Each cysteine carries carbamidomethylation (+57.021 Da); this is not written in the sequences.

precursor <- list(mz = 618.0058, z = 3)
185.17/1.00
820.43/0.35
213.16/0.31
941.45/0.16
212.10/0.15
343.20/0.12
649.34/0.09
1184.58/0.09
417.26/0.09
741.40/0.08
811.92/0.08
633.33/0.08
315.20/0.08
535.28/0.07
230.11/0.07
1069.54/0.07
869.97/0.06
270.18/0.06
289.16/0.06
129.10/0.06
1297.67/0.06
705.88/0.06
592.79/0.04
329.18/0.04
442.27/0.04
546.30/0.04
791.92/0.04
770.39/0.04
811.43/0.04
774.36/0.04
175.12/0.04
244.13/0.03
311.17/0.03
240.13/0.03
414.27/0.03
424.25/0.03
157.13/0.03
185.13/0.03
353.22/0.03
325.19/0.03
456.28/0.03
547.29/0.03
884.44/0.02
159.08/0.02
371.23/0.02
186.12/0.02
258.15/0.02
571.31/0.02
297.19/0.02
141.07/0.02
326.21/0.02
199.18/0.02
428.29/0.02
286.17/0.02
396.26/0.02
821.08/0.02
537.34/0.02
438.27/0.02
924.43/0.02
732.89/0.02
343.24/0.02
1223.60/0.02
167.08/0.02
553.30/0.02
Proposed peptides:
1. IVGTAIIDKGNHSEKGGR (0.99)
Monoisotopic mass: 1850.9963 Da | Backbone bonds with an ion: 16 of 17 | Protein: Uncharacterized protein (LtaPh_3510900, A0A640KU04) | Residues: 687-704 | Observed mass: 1850.996 Da
Labelled peaks: 175.12 y1 +R, 289.16 y3 +GG, 417.26 y4 +K, 546.30 y5 +E, 633.33 y6 +S, 770.39 y7 +H, 884.44 y8 +N, 941.45 y9 +G, 1069.54 y10 +K, 535.28 y10++, 1184.58 y11 +D, 592.79 y11++, 1297.67 y12 +I, 649.34 y12++, 705.88 y13++ +I, 741.40 y14++ +A, 791.92 y15++ +T, 820.43 y16++ +G, 547.29 y16+++, 869.97 y17++ +V, 213.16 b2 +IV, 270.18 b3 +G, 371.23 b4 +T, 442.27 b5 +A, 456.28 b9++, 924.43 y9-NH3, 732.89 y14-NH3++, 811.43 y16-H2O++, 811.92 y16-NH3++, 353.22 b4-H2O, 424.25 b5-H2O, 537.34 b6-H2O, 185.17 a2, 414.27 a5, 141.07 internal GT-H2O, 157.13 internal AI-CO, 159.08 internal GT, 185.13 internal AI, 186.12 internal KG, 212.10 internal GTA-H2O, 230.11 internal GTA, 240.13 internal EK-H2O, 244.13 internal DK, 258.15 internal EK, 286.17 internal TAI, 329.18 internal VGTA, 343.20 internal GTAI

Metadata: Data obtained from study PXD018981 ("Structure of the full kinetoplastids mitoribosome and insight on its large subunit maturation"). Species listed for the study: Leishmania tarentolae and Trypanosoma cruzi cruzi. Peptides were generated by digestion with trypsin. Acquisition: HCD on Q Exactive.